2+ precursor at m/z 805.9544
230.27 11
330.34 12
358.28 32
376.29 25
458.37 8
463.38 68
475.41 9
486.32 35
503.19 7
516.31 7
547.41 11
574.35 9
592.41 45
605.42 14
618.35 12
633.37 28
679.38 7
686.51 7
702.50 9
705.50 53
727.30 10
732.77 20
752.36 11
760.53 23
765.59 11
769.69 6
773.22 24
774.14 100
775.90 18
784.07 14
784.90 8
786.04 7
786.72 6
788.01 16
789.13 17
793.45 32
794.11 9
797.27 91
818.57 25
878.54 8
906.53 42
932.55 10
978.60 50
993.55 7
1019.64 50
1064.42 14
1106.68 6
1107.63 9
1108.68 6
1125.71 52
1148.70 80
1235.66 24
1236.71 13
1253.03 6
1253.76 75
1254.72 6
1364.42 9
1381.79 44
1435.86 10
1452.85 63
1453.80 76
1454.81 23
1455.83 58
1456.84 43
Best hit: (+229.16)-QQFC(+57.02)ILESK(+229.16)
How sure: 99%
Formula: C66[13C]8H121N15[15N]2O20S; Precursor error: +2.4 ppm; Explained intensity: 53%; Bond coverage: 8 of 8; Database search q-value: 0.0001; Protein's organism: Homo sapiens; Order not fixed by the main ion series: none
Assignments: 797.27: prec-H2O^2, 1148.70: b7, 1253.76: y8, 463.38: y2, 705.50: y4, 1125.71: y7, 978.60: y6, 1019.64: b6, 592.41: y3, 906.53: b5, 486.32: b2, 358.28: b1, 793.45: b4, 633.37: b3, 376.29: y1, 818.57: y5, 1235.66: b8, 605.42: a3, 330.34: a1, 1107.63: y7-H2O, 574.35: y3-H2O, 878.54: a5, 458.37: a2, 1254.72: y8 M+1

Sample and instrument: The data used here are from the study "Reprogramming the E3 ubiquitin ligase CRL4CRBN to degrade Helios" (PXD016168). Biological source: Homo sapiens. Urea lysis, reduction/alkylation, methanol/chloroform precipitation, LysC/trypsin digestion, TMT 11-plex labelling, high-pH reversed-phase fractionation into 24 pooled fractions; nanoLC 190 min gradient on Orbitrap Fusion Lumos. Sample conditions: run type: fraction series; strain: Jurkat; material: cells; health: T-cell acute lymphoblastic leukemia cell line; time: 4 hours; tmt channels: vehicle (DMSO) x3, ALV1 1 µM, ALV2 1 µM; fraction: 19. Cleaved with trypsin. Mass spectrometer Orbitrap Fusion Lumos, fragmentation CID. Fragment m/z values are accurate only to about 0.5.